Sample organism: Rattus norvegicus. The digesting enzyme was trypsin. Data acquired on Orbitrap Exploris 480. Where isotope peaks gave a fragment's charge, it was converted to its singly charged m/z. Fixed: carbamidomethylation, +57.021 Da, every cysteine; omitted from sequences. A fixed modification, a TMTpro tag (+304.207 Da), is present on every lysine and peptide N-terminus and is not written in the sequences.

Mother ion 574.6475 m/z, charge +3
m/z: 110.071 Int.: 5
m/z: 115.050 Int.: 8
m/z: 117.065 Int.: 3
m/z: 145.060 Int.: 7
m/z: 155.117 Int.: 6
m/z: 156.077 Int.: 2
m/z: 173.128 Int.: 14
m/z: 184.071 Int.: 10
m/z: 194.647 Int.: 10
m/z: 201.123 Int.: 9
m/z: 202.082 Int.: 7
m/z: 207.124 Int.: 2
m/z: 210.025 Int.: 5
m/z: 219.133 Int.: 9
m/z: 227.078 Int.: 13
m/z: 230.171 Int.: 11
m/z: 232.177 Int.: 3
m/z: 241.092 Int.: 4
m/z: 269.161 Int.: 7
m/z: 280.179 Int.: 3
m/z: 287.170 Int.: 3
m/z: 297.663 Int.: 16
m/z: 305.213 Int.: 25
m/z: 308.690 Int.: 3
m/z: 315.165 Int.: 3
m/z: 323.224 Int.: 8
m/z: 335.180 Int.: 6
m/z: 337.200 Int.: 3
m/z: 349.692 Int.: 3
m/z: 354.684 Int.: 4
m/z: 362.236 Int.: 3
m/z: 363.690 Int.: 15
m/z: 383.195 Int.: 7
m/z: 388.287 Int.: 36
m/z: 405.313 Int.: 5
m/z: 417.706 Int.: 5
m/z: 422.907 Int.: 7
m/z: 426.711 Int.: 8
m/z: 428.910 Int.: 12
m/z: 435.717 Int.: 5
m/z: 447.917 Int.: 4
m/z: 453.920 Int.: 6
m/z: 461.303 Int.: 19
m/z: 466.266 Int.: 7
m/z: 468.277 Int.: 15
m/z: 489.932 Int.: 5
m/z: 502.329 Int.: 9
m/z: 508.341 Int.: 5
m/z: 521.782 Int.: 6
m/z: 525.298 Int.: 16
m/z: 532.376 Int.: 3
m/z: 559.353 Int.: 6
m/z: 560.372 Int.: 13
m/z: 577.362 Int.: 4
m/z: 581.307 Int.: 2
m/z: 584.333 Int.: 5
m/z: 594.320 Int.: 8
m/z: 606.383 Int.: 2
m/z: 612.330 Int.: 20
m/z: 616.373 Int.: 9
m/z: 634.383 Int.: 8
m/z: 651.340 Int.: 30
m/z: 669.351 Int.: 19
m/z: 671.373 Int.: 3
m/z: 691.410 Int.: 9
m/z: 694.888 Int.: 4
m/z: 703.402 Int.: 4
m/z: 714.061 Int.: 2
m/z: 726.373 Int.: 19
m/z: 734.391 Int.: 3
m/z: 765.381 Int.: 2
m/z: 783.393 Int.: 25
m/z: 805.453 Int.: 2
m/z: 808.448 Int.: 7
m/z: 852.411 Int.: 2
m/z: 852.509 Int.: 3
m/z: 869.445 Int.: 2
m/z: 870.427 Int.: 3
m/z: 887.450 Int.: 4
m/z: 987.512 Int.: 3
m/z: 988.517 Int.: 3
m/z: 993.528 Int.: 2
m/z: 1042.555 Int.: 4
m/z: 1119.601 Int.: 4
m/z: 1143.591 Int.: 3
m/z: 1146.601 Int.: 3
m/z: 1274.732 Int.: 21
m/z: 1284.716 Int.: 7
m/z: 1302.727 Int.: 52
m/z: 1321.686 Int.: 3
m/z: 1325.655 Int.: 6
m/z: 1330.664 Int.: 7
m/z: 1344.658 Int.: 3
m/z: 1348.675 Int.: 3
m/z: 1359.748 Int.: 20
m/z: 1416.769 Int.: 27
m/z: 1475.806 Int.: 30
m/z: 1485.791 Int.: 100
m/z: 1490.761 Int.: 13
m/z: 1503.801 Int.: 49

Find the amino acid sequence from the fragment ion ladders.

The 3+ precursor at m/z 574.6475 corresponds to a neutral mass of 1720.921 Da.

b ladder from the N-terminus, baseline proton = 1.007:
b1 468.277: +467.270 = Y with the terminal +304.21
b2 525.298: +57.021 = G
b3 612.330: +87.032 = S
b4 669.351: +57.021 = G
b5 726.373: +57.022 = G
b6 783.393: +57.020 = G
b7 870.427: +87.034 = S
b8 1302.727: +432.300 = K(+304.21)
b9 1359.748: +57.021 = G
b10 1416.769: +57.021 = G
b11 1503.801: +87.032 = S
MH+ - H2O - last b ion: 200.12 = a gap that may be L/I + S, or T + V (this step gives no order)

Reading, N- to C-terminus: YGSGGGSKGGS<200.12> (unresolved stretches are given as masses).

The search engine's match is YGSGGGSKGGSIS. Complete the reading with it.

200.12: IS, 200.116 by calculation
Its calculated mass is 1720.924 Da, and the precursor gives 1720.921.

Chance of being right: 99%
Annotation: y2 219.133; y6 852.509; b1 468.277; b2 525.298; b3 612.330; b4 669.351; b5 726.373; b6 783.393; b7 870.427; b8 1302.727; b9 1359.748; b10 1416.769; b11 1503.801; y2-H2O 201.123; b3-H2O 594.320; b4-H2O 651.340; b6-H2O 765.381; b7-H2O 852.411; b8-H2O 1284.716; b9-H2O++ 671.373; b11-H2O 1485.791; a3 584.333; a8 1274.732; a11 1475.806; int GG 115.050; int GS-CO 117.065; int GS 145.060; int GSG-H2O 184.071; int GSG 202.082; int GGSI 315.165; int GSK-H2O 559.353; int GSK 577.362; int GGSK 634.383; tag ion 305.213